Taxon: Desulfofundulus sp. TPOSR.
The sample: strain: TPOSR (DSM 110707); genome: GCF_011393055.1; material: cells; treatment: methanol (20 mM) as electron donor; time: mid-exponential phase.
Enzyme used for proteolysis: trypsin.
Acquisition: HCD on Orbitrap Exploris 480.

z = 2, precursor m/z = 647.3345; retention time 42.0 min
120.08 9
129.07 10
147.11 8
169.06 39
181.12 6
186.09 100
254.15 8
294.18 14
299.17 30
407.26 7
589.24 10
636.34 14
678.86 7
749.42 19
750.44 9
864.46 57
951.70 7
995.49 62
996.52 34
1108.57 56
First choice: GQLMDLNDLFK
Chance of being right: 0.99
Modifications: none
Formula: C57H92N14O18S
Explained intensity: 82%
Bonds covered: 8 of 10
Measured neutral mass: 1292.654 Da
Peak labels: 147.11 (y1 +K), 294.18 (y2 +F), 407.26 (y3 +L), 636.34 (y5 +ND), 749.42 (y6 +L), 864.46 (y7 +D), 995.49 (y8 +M), 1108.57 (y9 +L), 186.09 (b2 +GQ), 299.17 (b3 +L), 169.06 (b2-NH3), 120.08 (imm(F))